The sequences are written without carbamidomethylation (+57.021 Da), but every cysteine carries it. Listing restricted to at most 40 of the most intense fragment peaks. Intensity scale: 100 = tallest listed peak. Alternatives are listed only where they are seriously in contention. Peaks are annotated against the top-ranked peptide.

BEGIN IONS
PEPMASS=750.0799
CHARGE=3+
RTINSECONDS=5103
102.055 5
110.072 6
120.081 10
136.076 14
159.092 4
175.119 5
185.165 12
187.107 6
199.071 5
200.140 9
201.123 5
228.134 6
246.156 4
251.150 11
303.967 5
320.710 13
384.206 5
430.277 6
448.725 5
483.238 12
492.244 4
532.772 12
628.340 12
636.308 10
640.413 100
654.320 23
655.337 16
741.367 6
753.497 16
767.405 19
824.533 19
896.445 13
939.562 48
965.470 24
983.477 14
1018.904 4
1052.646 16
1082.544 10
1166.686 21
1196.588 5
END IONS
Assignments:
m/z 175.119: y1 +R
m/z 246.156: y2 +A
m/z 430.277: y4 +AI
m/z 640.413: y6 +PL
m/z 320.710: y6²⁺
m/z 753.497: y7 +I
m/z 824.533: y8 +A
m/z 939.562: y9 +D
m/z 1052.646: y10 +L
m/z 1166.686: y11 +N
m/z 251.150: b2 +HL
m/z 654.320: b7
m/z 767.405: b8 +I
m/z 384.206: b8²⁺
m/z 896.445: b9 +E
m/z 448.725: b9²⁺
m/z 983.477: b10 +S
m/z 492.244: b10²⁺
m/z 1082.544: b11 +V
m/z 1196.588: b12 +N
m/z 655.337: b13²⁺ +L
m/z 636.308: b7-H2O
m/z 965.470: b10-H2O
m/z 483.238: b10-H2O²⁺
m/z 532.772: b11-H2O²⁺
m/z 187.107: int SV
m/z 200.140: int NL-CO
m/z 201.123: int LS
m/z 228.134: int NL
m/z 102.055: imm. E
m/z 110.072: imm. H
Rank 1: HLSSAGTIESVNLDAIPLAIAR 99%
PTMs: none
Formula: C98H166N28O32
Calculated mass: 2247.2223 Da
Matched intensity: 86%
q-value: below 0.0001
From protein: Capping protein-inhibiting regulator of actin dynamics (Cracd, Q5PR69)
Taxon: Mus musculus
Measured neutral mass: 2247.218 Da

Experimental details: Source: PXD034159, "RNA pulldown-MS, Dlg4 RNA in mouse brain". The origin of the sample is Mus musculus. Adult mouse brain lysate incubated with 5'-biotin RNA probes (A or m6A) on streptavidin-agarose, washed, eluted with free biotin; LC-MS/MS on Q Exactive HF, some runs by MudPIT. Conditions of this sample: material: brain lysate; extract: RNA pulldown eluate (biotin elution). The proteins had been digested by trypsin. The instrument used was Q Exactive HF.